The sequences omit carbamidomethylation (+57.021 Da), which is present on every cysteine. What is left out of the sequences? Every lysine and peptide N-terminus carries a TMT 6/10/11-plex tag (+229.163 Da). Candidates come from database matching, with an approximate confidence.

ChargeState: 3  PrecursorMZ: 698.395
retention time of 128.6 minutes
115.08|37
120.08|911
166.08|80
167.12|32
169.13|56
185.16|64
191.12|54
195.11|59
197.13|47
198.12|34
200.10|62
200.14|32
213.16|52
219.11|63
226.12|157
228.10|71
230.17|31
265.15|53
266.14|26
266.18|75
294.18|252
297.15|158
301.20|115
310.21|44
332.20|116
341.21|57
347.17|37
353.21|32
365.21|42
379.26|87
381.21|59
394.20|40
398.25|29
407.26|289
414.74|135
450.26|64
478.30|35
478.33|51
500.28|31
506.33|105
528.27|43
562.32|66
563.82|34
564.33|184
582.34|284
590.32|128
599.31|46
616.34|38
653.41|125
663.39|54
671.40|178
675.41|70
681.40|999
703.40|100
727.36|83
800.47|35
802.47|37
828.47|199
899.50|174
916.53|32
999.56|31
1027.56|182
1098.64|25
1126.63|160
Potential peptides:
- APPSVFAQVPQAPPVLVF (99%)
PTMs: only the fixed ones
Calculated monoisotopic mass: 2092.1924 Da
Intensity explained: 82%
Protein: Aspartate aminotransferase, cytoplasmic (Got1, P05201)
Protein positions: 2-19
Taxon: Mus musculus
Cleavage: one end was not made by the enzyme
Order not shown by the fragments: P3-S4, P10-A12, P13-L16
What each peak is:
115.08|37 "none"
120.08|911 "imm F"
166.08|80 "y1"
167.12|32 "PP-CO internal"
169.13|56 "VP-CO internal"
185.16|64 "VL-CO internal"
191.12|54 "FA-CO internal"
195.11|59 "PP internal"
197.13|47 "VP internal"
198.12|34 "PQ-CO internal"
200.10|62 "AQ internal"
200.14|32 "none"
213.16|52 "VL internal"
219.11|63 "FA internal"
226.12|157 "PQ internal"
228.10|71 "none"
230.17|31 "cleaved tag"
265.15|53 "y2"
266.14|26 "APP internal"
266.18|75 "none"
294.18|252 "PPV internal"
297.15|158 "PQA internal"
301.20|115 "b1"
310.21|44 "PVL internal"
332.20|116 "none"
341.21|57 "none"
347.17|37 "FAQ internal"
353.21|32 "none"
365.21|42 "APPV internal"
379.26|87 "none"
381.21|59 "PPSV internal"
394.20|40 "PQAP internal"
398.25|29 "b2"
407.26|289 "PPVL internal"
414.74|135 "none"
450.26|64 "none"
478.30|35 "none"
478.33|51 "none"
500.28|31 "none"
506.33|105 "PPVLV internal"
528.27|43 "PPSVF internal"
562.32|66 "none"
563.82|34 "none"
564.33|184 "b4-H2O"
582.34|284 "b4"
590.32|128 "PQAPPV internal"
599.31|46 "PPSVFA internal"
616.34|38 "none"
653.41|125 "a5"
663.39|54 "b5-H2O"
671.40|178 "y6"
675.41|70 "none"
681.40|999 "b5"
703.40|100 "none"
727.36|83 "none"
800.47|35 "a6"
802.47|37 "none"
828.47|199 "b6"
899.50|174 "b7"
916.53|32 "none"
999.56|31 "a8"
1027.56|182 "b8"
1098.64|25 "a9"
1126.63|160 "b9"

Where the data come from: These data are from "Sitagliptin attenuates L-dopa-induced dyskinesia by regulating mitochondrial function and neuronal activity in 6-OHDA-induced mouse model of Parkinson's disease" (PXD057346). The sample derives from Mus musculus. Conditions of this sample: run type: fraction series; material: striatum; mixed conditions: vehicle + L-dopa and sitagliptin + L-dopa; fraction: fraction 07. Proteolysis: trypsin. Instrument used: Orbitrap Exploris 240. Fragmentation used: HCD.